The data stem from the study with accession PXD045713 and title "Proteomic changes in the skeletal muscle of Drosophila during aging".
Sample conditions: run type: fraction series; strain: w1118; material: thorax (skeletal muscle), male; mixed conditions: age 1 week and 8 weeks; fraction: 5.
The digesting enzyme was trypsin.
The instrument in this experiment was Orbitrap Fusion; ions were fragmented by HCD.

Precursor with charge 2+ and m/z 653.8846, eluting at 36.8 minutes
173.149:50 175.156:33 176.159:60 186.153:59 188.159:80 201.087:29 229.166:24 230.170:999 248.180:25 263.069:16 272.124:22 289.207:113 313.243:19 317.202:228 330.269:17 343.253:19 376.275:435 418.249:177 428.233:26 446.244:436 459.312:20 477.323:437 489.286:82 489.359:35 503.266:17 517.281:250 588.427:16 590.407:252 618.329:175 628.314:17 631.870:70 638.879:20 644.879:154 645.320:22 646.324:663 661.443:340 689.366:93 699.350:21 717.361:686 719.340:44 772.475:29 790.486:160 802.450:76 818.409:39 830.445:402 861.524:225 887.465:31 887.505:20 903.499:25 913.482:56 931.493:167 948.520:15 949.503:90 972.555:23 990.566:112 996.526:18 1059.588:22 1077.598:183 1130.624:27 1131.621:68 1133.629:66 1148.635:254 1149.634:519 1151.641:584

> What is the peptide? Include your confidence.
(tmt)-SEAEALTK(tmt)
Confidence in the match: 99%
Other candidates: none

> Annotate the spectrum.
| m/z | ion |
|---|---|
| 201.09 | EA internal |
| 230.17 | intact tag |
| 272.12 | AEA internal |
| 289.21 | a1 |
| 317.20 | b1 |
| 376.28 | y1 |
| 418.25 | a2 |
| 428.23 | b2-H2O |
| 446.24 | b2 |
| 459.31 | y2-H2O |
| 477.32 | y2 |
| 489.29 | a3 |
| 517.28 | b3 |
| 590.41 | y3 |
| 618.33 | a4 |
| 628.31 | b4-H2O |
| 644.88 | precursor-H2O++ |
| 646.32 | b4 |
| 661.44 | y4 |
| 689.37 | a5 |
| 699.35 | b5-H2O |
| 717.36 | b5 |
| 772.48 | y5-H2O |
| 790.49 | y5 |
| 802.45 | a6 |
| 830.45 | b6 |
| 861.52 | y6 |
| 903.50 | a7 |
| 913.48 | b7-H2O |
| 931.49 | b7 |
| 972.56 | y7-H2O |
| 990.57 | y7 |

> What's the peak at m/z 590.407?
That peak, m/z 590.407, is y3: the last 3 residues (LTK), charge 1+.

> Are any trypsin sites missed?
There are none.

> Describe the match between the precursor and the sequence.
The calculated m/z comes out at 653.8846, for an error of +0.1 ppm.